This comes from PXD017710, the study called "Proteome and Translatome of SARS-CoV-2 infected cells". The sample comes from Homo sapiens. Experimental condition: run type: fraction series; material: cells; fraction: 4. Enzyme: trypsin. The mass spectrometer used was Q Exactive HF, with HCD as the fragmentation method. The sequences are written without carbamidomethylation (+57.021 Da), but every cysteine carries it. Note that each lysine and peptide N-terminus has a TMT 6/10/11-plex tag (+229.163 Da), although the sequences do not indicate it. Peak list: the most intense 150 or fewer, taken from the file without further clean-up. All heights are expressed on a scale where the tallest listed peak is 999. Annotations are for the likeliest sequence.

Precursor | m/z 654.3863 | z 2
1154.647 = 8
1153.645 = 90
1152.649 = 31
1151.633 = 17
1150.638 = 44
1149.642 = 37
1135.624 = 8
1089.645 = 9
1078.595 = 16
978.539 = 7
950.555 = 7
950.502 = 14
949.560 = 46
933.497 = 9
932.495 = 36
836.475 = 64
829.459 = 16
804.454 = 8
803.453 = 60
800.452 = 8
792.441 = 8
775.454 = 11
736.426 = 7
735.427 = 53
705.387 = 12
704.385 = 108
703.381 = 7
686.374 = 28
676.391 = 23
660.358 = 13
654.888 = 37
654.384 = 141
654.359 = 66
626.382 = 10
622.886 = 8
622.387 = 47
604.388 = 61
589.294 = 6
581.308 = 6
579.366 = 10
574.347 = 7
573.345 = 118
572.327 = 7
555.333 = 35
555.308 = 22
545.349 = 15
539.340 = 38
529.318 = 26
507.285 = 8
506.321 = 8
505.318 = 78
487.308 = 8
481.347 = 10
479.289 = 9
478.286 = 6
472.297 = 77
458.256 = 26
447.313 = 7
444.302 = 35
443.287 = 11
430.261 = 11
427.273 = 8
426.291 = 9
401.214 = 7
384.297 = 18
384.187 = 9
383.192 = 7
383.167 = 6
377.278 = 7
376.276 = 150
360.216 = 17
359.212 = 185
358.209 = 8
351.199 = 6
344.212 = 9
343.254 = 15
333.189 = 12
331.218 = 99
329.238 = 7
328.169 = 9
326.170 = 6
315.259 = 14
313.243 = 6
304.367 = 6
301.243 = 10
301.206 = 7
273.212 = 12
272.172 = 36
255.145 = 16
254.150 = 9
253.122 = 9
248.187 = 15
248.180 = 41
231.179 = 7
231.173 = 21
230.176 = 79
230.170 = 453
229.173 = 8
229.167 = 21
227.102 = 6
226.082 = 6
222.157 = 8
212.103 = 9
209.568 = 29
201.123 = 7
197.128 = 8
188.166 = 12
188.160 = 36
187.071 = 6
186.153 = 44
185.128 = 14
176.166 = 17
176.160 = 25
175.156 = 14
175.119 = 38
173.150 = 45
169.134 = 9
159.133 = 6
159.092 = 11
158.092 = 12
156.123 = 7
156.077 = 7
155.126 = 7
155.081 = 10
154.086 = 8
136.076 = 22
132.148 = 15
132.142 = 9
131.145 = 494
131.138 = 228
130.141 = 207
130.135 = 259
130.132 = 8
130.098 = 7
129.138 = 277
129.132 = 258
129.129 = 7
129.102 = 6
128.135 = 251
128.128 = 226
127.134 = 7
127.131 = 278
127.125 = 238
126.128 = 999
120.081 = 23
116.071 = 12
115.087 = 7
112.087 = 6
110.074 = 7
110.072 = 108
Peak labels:
mz,ion
126.128,reporter ion
131.145,reporter ion
230.170,intact tag
127.131,reporter ion
129.138,reporter ion
130.135,reporter ion
129.132,reporter ion
128.135,reporter ion
127.125,reporter ion
131.138,reporter ion
128.128,reporter ion
130.141,reporter ion
359.212,b1
376.276,y1
654.384,precursor^2
573.345,b3
704.385,b4
331.218,a1
505.318,y2
472.297,b2
836.475,y5
604.388,y3
803.453,b5
735.427,y4
949.560,y6
654.888,precursor^2 M+1
932.495,b6
555.333,b3-H2O
444.302,a2
686.374,b4-H2O
676.391,a4
231.173,intact tag M+1
360.216,b1 M+1
545.349,a3
132.148,reporter ion M+1
705.387,b4 M+1
775.454,a5
132.142,reporter ion M+1
933.497,b6 M+1
487.308,y2-H2O
804.454,b5 M+1
130.132,reporter ion
506.321,y2 M+1
950.555,y6 M+1
574.347,b3 M+1
127.134,reporter ion
377.278,y1 M+1
736.426,y4 M+1
129.129,reporter ion
Best match: ELTMVEK (0.99)
PTMs: only the fixed ones; Calculated monoisotopic mass: 1306.7572 Da; Explained intensity: 77%; Taxon: Homo sapiens; Measured neutral mass: 1306.758 Da; Stretches of unproven order: none